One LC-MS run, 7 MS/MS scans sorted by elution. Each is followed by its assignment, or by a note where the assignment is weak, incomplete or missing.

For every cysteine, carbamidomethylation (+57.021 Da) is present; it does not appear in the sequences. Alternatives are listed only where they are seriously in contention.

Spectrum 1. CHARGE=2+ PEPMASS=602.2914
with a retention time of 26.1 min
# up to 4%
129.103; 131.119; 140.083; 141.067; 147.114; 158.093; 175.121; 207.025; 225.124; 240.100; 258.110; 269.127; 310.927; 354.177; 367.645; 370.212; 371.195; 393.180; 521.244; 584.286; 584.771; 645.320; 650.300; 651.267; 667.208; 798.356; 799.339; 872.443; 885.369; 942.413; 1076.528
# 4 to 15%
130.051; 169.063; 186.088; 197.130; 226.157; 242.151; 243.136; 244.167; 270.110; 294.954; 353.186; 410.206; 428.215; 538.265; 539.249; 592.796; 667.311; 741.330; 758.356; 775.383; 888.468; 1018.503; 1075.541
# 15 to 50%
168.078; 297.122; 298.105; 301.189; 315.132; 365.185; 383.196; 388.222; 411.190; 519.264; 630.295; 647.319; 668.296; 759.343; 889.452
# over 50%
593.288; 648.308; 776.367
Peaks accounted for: 129.103 [y1-H2O] | 147.114 [y1] | 158.093 [a2] | 168.078 [b2-H2O] | 169.063 [b2-NH3] | 186.088 [b2] | 225.124 [EL-H2O internal] | 226.157 [y2-H2O] | 242.151 [LQ internal] | 243.136 [EL internal] | 244.167 [y2] | 258.110 [QQ(+0.98) internal] | 297.122 [b3-H2O] | 298.105 [b3-NH3] | 301.189 [y3] | 315.132 [b3] | 370.212 [y4-H2O] | 371.195 [y4-NH3] | 388.222 [y4] | 410.206 [b4-H2O] | 411.190 [b4-NH3] | 428.215 [b4] | 519.264 [y5] | 538.265 [y10++] | 539.249 [b5-NH3] | 593.288 [p-H2O++] | 630.295 [y6-H2O] | 648.308 [y6] | 667.311 [b6-H2O] | 668.296 [b6-NH3] | 758.356 [y7-H2O] | 759.343 [y7-NH3] | 776.367 [y7] | 798.356 [b7-H2O] | 799.339 [b7-NH3] | 889.452 [y8] | 942.413 [b9-H2O] | 1018.503 [y9]
Peptide: QGELQQ(+0.98)MSGPK, favoured; or QGELQ(+0.98)QMSGPK, outside chance
Positional isomers that this scan does not fully resolve.

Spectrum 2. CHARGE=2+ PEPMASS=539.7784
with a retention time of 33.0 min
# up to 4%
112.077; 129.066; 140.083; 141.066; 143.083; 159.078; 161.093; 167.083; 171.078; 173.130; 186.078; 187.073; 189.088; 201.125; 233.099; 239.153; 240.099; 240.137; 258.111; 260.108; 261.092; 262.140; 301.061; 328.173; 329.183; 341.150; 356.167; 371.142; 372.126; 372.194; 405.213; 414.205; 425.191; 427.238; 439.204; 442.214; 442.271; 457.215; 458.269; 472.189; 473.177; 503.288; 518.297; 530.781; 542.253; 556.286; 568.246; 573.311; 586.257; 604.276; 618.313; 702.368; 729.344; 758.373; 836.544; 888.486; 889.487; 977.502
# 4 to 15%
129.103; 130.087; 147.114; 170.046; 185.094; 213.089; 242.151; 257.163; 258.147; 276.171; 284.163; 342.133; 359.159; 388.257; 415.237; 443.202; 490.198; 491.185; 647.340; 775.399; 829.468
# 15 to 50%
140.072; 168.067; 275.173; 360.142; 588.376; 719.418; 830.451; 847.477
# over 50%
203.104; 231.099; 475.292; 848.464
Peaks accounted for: 129.103 [y1-H2O] | 130.087 [y1-NH3] | 147.114 [y1] | 173.130 [IS-CO internal] | 201.125 [IS internal] | 203.104 [a2] | 213.089 [b2-H2O] | 231.099 [b2] | 233.099 [Q(+0.98)M-CO internal] | 242.151 [IQ internal] | 257.163 [y2-H2O] | 258.147 [y2-NH3] | 261.092 [Q(+0.98)M internal] | 275.173 [y2] | 329.183 [SIQ internal] | 342.133 [b3-H2O] | 360.142 [b3] | 388.257 [y3] | 442.271 [ISIQ internal] | 458.269 [y4-NH3] | 473.177 [b4-H2O] | 475.292 [y4] | 491.185 [b4] | 586.257 [b5-H2O] | 588.376 [y5] | 604.276 [b5] | 719.418 [y6] | 830.451 [y7-H2O] | 848.464 [y7] | 977.502 [y8]
Peptide: TEQ(+0.98)MISIQK, probable; or TEQMISIQK selected as M+1, outside chance
Deamidation and a 13C precursor both add about 1 Da.

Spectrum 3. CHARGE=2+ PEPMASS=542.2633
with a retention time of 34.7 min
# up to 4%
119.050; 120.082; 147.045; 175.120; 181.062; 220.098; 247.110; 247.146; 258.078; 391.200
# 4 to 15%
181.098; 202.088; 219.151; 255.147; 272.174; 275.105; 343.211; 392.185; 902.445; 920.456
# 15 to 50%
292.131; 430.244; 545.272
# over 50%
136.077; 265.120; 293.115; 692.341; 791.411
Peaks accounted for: 120.082 [imm. F] | 136.077 [imm. Y] | 175.120 [y1] | 219.151 [VF-CO internal] | 247.146 [VF internal] | 255.147 [y2-NH3] | 265.120 [a2] | 272.174 [y2] | 275.105 [b2-H2O] | 293.115 [b2] | 343.211 [y3] | 392.185 [b3] | 430.244 [y4] | 545.272 [y5] | 692.341 [y6] | 791.411 [y7] | 902.445 [y8-H2O] | 920.456 [y8]
Peptide: YQ(+0.98)VFDSAPR, secure

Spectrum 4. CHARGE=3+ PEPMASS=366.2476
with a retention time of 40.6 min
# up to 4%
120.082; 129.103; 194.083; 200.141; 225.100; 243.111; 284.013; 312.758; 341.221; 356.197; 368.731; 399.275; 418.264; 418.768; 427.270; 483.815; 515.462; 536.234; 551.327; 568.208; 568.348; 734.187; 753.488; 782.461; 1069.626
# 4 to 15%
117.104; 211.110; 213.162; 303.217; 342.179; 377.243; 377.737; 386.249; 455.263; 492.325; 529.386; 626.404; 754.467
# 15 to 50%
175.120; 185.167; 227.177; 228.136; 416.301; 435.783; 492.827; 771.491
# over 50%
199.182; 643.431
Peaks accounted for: 175.120 [y1] | 185.167 [LV-CO internal] | 199.182 [a2] | 200.141 [y3-NH3++] | 213.162 [LV internal] | 227.177 [b2] | 228.136 [VQ internal] | 243.111 [QN internal] | 303.217 [y2] | 341.221 [LVQ internal] | 342.179 [VQN internal] | 356.197 [QNI internal] | 377.737 [y6-NH3++] | 386.249 [y6++] | 399.275 [y3-NH3] | 416.301 [y3] | 427.270 [y7-NH3++] | 435.783 [y7++] | 455.263 [LVQN internal] | 483.815 [y8-NH3++] | 492.325 [y8++] | 492.827 [y8++ 13C] | 529.386 [y4] | 551.327 [b5-NH3] | 568.348 [b5] | 626.404 [y5-NH3] | 643.431 [y5] | 754.467 [y6-NH3] | 771.491 [y6]
Peptide: LLVQNILKR, secure

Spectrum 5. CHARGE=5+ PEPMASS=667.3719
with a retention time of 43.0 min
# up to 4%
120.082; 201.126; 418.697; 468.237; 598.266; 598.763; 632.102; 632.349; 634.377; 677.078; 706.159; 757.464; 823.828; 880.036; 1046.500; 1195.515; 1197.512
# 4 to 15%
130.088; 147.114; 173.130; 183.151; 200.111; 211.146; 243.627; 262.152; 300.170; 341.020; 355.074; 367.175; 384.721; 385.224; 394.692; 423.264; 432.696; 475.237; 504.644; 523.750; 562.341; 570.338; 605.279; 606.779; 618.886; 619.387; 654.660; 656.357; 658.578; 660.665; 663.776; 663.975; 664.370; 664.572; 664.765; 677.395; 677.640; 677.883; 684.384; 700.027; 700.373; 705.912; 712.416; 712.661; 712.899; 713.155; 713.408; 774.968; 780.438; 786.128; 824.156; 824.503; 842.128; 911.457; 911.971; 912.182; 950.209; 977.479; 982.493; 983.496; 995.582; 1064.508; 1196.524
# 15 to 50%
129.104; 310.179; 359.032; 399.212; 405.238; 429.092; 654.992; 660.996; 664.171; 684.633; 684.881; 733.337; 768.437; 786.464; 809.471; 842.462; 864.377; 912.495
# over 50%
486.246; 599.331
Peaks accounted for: 120.082 [imm. F] | 200.111 [y3++] | 243.627 [y4++] | 262.152 [y2] | 300.170 [y5++] | 367.175 [b6++] | 399.212 [y3] | 405.238 [y7++] | 432.696 [b7++] | 468.237 [y4-H2O] | 486.246 [y4] | 504.644 [y13+++] | 523.750 [b9-H2O++] | 562.341 [y10++] | 599.331 [y5] | 605.279 [b5] | 618.886 [y11++] | 619.387 [y11++ 13C] | 663.776 [p-H2O^5] | 663.975 [p-NH3^5] | 664.171 [p-NH3^5 13C] | 664.370 [p-NH3^5 13C2] | 664.572 [p-NH3^5 13C3] | 712.416 [y6] | 733.337 [b6] | 786.128 [y20+++] | 786.464 [y20+++ 13C] | 809.471 [y7] | 823.828 [y21+++] | 824.156 [y21+++ 13C] | 842.128 [b21+++] | 842.462 [b21+++ 13C] | 864.377 [b7] | 911.457 [b15++] | 912.182 [b23+++] | 977.479 [b8] | 995.582 [y9] | 1046.500 [b9-H2O] | 1064.508 [b9]
Peptide: MSRTEQMISIQKKMEFKIKSVPIISHSR, secure

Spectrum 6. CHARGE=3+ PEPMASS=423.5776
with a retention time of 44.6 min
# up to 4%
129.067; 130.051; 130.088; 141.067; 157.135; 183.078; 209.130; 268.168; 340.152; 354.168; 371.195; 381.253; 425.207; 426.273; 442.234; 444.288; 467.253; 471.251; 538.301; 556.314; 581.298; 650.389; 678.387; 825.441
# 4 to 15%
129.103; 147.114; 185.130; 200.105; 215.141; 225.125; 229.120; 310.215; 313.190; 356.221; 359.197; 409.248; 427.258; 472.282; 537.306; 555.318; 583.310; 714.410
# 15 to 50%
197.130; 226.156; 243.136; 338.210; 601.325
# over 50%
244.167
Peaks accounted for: 129.103 [y1-H2O] | 130.088 [y1-NH3] | 147.114 [y1] | 157.135 [IA-CO internal] | 185.130 [IA internal] | 200.105 [AQ internal] | 215.141 [a2] | 225.125 [b2-H2O] | 226.156 [y2-H2O] | 229.120 [LD internal] | 243.136 [b2] | 244.167 [y2] | 313.190 [IAQ internal] | 338.210 [b3-H2O] | 356.221 [b3] | 359.197 [y3] | 371.195 [QLE internal] | 409.248 [b4-H2O] | 426.273 [LIAQ internal] | 427.258 [b4] | 442.234 [AQLE internal] | 471.251 [LELD internal] | 472.282 [y4] | 537.306 [b5-H2O] | 555.318 [b5] | 583.310 [y5-H2O] | 601.325 [y5] | 650.389 [b6-H2O] | 714.410 [y6] | 825.441 [y7-NH3]
Peptide: ELIAQLELDPK, secure

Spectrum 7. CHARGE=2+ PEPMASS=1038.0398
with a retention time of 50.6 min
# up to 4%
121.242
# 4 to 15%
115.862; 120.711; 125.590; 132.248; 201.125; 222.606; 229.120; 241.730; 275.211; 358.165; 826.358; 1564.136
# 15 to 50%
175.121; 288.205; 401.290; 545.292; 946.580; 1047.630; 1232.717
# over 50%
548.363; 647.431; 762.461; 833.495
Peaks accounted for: 175.121 [y1] | 201.125 [a2] | 229.120 [b2] | 288.205 [y2] | 358.165 [b3] | 401.290 [y3] | 548.363 [y4] | 647.431 [y5] | 762.461 [y6] | 826.358 [b7-NH3] | 833.495 [y7] | 946.580 [y8] | 1047.630 [y9] | 1232.717 [y11]
Peptide: VEELEDQGQTLAN(+0.98)VFILR, secure

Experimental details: Derived from Homo sapiens. The proteins had been digested by trypsin. Precursors were fragmented using HCD.